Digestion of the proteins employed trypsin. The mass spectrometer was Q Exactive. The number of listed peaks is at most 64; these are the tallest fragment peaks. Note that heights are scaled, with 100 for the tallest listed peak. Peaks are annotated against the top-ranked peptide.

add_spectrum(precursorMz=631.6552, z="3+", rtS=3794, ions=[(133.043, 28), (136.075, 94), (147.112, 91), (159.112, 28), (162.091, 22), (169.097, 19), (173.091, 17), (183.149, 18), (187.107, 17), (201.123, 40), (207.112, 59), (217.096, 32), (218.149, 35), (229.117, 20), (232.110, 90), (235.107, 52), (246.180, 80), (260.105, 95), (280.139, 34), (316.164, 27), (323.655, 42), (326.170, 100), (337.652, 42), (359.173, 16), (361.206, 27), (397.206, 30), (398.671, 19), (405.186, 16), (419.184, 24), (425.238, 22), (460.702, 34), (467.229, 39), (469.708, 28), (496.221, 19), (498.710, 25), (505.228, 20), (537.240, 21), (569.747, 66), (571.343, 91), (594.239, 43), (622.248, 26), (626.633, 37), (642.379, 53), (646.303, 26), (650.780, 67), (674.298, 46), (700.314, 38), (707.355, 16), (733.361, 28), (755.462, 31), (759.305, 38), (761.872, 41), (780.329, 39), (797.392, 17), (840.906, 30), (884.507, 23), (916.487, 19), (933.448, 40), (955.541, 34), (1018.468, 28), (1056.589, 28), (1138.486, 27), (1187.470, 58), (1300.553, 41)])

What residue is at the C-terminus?
It is lysine (K).

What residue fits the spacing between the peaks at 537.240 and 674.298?
Peak-to-peak difference 137.058; matches histidine (H), residue mass 137.059.

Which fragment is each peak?
147.112 [y1 +K], 246.180 [y2 +V], 361.206 [y3 +D], 571.343 [y5 +PI], 642.379 [y6 +A], 755.462 [y7 +I], 884.507 [y8 +E], 955.541 [y9 +A], 1056.589 [y10 +T], 280.139 [b3 +AAH], 537.240 [b6 +EAG], 674.298 [b7 +H], 337.652 [b7²⁺], 419.184 [b8²⁺ +Y], 469.708 [b9²⁺ +T], 505.228 [b10²⁺ +A], 1138.486 [b11 +E], 569.747 [b11²⁺], 460.702 [b9-H2O²⁺], 496.221 [b10-H2O²⁺], 646.303 [a7], 326.170 [int PID], 397.206 [int APID], 425.238 [int PIDV], 136.075 [Y immonium]

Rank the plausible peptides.
AAHEAGHYTAEIAPIDVK
Assignment confidence: confident
Probable second peptide in the scan: FSVC[Carbamidomethyl]VLGDQQHC[Carbamidomethyl]DEAK (3+, m/z 631.61): 218.149 [y2], 235.107 [b2], 622.248 [y5], 759.305 [y6], 1187.470 [y10], 1300.553 [y11]